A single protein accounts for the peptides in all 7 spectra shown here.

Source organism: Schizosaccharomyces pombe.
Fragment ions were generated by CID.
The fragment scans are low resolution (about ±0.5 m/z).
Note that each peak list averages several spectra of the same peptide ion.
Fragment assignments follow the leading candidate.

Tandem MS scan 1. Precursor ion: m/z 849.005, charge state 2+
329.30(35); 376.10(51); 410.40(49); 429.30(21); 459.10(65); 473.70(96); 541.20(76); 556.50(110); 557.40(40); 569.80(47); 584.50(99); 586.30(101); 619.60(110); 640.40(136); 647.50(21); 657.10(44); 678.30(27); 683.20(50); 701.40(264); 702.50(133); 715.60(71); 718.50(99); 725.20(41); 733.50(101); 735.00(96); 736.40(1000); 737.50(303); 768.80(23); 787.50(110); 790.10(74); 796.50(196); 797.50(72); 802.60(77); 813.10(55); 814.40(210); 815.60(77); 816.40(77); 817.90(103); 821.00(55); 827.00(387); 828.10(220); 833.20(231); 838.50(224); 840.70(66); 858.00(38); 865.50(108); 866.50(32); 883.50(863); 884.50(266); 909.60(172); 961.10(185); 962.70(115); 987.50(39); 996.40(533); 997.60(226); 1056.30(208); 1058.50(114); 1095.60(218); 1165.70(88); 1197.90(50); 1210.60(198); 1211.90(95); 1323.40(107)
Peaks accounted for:
y6	736.40
y7	883.50
y8	996.40
y9	1095.60
y10	1210.60
b6	701.40
b7	814.40
b9	1058.50
y7-18	865.50
b6-18	683.20
b7-18	796.50
b6+i	702.50
y6+i	737.50
b7-18+i	797.50
b7+i	815.60
y7+i	884.50
y8+i	997.60
Leading candidate: ILFLDVLFPLELHK
Assignment confidence: very high
Other candidates: none

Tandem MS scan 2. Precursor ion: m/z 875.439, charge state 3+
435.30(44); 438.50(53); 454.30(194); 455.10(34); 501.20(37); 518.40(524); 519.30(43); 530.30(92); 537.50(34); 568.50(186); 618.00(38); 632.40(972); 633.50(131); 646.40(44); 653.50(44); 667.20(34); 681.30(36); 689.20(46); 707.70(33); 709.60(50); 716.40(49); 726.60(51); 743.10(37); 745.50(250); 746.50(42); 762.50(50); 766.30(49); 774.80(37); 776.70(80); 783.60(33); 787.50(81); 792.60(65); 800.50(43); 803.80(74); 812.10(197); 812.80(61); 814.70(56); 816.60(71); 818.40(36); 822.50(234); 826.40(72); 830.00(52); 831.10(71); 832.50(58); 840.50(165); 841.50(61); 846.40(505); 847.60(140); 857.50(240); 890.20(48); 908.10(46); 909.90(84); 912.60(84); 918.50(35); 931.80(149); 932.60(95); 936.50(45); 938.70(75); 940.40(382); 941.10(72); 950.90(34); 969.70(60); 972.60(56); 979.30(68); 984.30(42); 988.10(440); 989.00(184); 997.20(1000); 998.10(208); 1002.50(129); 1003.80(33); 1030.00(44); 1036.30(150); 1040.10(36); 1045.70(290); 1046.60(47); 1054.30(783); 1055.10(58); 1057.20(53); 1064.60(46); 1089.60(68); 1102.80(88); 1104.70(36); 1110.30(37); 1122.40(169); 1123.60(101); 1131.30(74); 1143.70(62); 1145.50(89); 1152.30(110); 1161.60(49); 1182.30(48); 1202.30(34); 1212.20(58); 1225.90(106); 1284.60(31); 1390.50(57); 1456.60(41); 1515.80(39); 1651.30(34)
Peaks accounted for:
y4	518.40
y5	632.40
y6	745.50
y7	846.40
y9	1002.50
y21^2	1212.20
b9	1045.70
b14^2	812.10
b15^2	840.50
b16^2	890.20
b17^2	940.40
b18^2	997.20
b19^2	1054.30
b20^2	1102.80
b21^2	1152.30
b22^2	1225.90
b17-18^2	931.80
b18-18^2	988.10
y4+i	519.30
y5+i	633.50
y6+i	746.50
y7+i	847.60
b9+i	1046.60
Leading candidate: NSYKDPQVIVDSFEGVTLNPVM[Oxidation]R
Assignment confidence: very high
Other candidates: none

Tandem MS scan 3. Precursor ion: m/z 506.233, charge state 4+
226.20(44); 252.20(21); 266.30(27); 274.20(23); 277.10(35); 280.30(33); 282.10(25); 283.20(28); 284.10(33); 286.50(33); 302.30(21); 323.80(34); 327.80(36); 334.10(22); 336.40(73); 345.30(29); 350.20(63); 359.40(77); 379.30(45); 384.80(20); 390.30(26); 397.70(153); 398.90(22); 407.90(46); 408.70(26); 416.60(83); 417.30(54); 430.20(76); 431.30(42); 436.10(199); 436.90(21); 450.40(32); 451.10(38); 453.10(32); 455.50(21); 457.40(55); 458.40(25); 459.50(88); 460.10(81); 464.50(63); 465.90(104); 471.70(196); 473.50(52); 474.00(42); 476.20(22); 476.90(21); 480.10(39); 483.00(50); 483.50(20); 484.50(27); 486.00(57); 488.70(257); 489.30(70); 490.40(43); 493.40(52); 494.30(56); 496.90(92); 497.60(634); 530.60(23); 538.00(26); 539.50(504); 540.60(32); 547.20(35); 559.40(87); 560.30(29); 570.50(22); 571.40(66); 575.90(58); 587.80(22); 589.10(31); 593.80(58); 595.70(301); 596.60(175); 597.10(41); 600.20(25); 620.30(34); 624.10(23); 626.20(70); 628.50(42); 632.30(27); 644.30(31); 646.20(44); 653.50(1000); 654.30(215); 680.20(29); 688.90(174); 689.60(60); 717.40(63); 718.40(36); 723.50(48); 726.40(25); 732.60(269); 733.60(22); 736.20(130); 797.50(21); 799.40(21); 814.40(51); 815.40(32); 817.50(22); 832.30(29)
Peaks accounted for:
y5	571.40
y8^2	465.90
y9^2	539.50
y10^2	595.70
y10^3	397.70
y11^2	653.50
y11^3	436.10
y12^2	688.90
y13^2	732.60
y13^3	488.70
b2	226.20
b3	283.20
b5	559.40
b5+i	560.30
Leading candidate: KPGFESADIM[Oxidation]DEDLSSHK
Assignment confidence: very high
Other candidates: none

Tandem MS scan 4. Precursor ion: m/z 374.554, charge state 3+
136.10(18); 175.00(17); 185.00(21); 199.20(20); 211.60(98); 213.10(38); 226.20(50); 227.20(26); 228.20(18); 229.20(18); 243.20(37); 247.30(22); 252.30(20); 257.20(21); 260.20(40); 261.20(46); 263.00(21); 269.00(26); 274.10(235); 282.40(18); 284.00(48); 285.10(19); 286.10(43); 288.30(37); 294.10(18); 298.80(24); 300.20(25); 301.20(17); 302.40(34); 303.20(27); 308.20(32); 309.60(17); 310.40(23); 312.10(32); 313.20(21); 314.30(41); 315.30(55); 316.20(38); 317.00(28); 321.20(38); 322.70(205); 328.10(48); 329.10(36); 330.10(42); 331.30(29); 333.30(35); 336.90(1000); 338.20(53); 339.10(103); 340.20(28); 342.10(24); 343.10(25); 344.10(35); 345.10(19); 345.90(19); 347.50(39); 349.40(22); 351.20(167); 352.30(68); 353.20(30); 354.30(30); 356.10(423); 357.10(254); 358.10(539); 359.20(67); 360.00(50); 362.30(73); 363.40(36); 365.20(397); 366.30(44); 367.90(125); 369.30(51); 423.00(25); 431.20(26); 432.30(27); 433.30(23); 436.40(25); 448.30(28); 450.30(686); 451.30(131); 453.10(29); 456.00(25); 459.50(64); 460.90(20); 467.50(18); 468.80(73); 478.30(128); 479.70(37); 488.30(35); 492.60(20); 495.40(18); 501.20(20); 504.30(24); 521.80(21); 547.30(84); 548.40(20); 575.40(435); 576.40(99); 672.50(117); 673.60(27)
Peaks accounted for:
y3	365.20
y4	478.30
y5	575.40
y6	672.50
y6^2	336.90
b3	351.20
b4	450.30
b5	547.30
b5^2	274.10
b6^2	322.70
y3+i	366.30
b4+i	451.30
b5+i	548.40
y5+i	576.40
y6+i	673.60
Leading candidate: NHVVPPLFAK
Assignment confidence: very high
Other candidates: none

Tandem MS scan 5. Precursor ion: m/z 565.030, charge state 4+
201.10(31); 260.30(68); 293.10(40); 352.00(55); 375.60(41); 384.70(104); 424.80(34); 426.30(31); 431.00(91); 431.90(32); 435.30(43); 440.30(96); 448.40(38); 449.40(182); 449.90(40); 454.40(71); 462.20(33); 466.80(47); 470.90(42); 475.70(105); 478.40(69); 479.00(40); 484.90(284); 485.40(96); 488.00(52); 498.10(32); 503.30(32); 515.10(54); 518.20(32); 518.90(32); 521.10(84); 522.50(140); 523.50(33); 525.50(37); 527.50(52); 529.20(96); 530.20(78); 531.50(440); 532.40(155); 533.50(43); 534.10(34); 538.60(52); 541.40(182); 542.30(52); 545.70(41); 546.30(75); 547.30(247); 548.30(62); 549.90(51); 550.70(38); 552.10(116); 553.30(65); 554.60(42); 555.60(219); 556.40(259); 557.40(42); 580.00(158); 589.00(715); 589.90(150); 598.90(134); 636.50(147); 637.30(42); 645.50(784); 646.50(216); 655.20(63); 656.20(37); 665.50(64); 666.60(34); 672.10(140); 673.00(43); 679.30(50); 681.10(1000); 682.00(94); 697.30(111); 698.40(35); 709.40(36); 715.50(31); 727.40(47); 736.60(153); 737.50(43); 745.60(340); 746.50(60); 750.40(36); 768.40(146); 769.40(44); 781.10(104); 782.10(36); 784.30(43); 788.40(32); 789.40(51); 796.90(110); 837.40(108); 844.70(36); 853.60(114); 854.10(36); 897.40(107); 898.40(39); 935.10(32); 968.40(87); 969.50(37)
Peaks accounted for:
y2	260.30
y4	552.10
y5	665.50
y7	837.40
y10^2	589.00
y11^2	645.50
y12^2	681.10
y13^2	745.60
y14^2	781.10
y14^3	521.10
b6	697.30
b7	768.40
b7^2	384.70
b8	897.40
b8^2	449.40
b9	968.40
b9^2	484.90
b10^2	541.40
b11^2	598.90
b15^2	796.90
b16^2	853.60
y10-18^2	580.00
y11-18^2	636.50
y9^2 or b15^3	531.50
y6 or y13-18^2	736.60
y5+i	666.60
b6+i	698.40
b7+i	769.40
b8+i	898.40
b9+i	969.50
Leading candidate: LEHTSEAEALDSHTAIYELK
Assignment confidence: very high
Other candidates: none

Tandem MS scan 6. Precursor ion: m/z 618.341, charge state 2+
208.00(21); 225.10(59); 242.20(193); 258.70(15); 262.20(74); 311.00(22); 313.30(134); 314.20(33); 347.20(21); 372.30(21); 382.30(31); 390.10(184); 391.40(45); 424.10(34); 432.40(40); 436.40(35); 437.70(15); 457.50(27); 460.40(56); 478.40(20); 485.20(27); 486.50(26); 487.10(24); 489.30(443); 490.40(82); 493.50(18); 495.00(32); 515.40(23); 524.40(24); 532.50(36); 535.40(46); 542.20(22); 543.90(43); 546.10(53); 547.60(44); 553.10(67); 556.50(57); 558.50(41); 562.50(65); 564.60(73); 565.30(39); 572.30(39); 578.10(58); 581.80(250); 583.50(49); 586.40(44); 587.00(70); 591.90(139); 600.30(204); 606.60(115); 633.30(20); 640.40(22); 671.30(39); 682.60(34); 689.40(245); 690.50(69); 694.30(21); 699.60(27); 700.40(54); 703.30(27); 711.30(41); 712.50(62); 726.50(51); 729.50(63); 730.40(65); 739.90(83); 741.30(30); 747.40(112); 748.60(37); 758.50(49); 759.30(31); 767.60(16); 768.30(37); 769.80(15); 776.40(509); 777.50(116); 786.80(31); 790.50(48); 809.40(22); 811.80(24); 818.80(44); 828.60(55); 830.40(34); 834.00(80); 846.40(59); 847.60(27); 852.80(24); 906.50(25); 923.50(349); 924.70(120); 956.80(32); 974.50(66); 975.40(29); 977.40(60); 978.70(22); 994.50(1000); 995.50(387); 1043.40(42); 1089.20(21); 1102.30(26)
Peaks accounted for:
y2	262.20
y3	390.10
y4	489.30
y6	689.40
y7	776.40
y8	923.50
y9	994.50
b2	242.20
b3	313.30
b7	747.40
b8	846.40
b9	974.50
y7-18	758.50
y8-17	906.50
b2-17	225.10
b7-17	730.40
y4+i	490.40
y6+i	690.50
b7+i	748.60
y7+i	777.50
b8+i	847.60
b9+i	975.40
y9+i	995.50
Leading candidate: LQAFSSIVQSR
Assignment confidence: very high
Other candidates: none

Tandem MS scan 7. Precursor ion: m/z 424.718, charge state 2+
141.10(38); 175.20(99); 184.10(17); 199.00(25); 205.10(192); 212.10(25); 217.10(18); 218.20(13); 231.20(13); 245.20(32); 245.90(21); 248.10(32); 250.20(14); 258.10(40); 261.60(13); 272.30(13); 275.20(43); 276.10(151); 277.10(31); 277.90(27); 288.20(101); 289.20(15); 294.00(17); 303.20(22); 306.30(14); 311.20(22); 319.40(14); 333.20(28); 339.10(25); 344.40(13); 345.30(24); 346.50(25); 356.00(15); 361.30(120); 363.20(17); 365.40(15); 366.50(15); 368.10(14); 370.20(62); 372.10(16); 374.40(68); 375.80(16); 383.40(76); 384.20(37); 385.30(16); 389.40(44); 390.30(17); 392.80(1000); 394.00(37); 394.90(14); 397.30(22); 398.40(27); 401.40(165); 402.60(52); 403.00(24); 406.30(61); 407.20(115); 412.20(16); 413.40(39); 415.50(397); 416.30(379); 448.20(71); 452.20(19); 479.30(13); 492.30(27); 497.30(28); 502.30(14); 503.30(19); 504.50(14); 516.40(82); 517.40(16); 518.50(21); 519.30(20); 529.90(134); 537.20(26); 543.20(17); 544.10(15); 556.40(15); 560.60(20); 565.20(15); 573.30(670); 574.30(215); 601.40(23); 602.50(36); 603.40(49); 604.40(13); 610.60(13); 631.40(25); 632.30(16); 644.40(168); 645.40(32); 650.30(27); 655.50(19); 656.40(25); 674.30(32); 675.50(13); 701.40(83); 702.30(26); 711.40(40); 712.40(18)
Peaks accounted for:
y1	175.20
y2	288.20
y3	401.40
y4	516.40
y5	573.30
y6	644.40
y7	701.40
b2	205.10
b3	276.10
b4	333.20
b5	448.20
b7	674.30
b3-18	258.10
b7-18	656.40
a3	248.10
p-18^2	415.50
y4+i	517.40
y5+i	574.30
y6+i	645.40
y7+i	702.30
Leading candidate: M[Oxidation]GAGDLLR
Assignment confidence: very high
Other candidates: none

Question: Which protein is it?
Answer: UDP-glucose:glycoprotein glucosyltransferase (gpt1, Q09140).

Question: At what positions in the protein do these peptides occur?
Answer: LQAFSSIVQSR (107-117), NHVVPPLFAK (723-732), LEHTSEAEALDSHTAIYELK (1001-1020), NSYKDPQVIVDSFEGVTLNPVMR (1095-1117), KPGFESADIMDEDLSSHK (1119-1136), ILFLDVLFPLELHK (1241-1254), MGAGDLLR (1329-1336).

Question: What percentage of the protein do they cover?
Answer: Residues covered: 104; residues in the protein: 1448; coverage: 7%.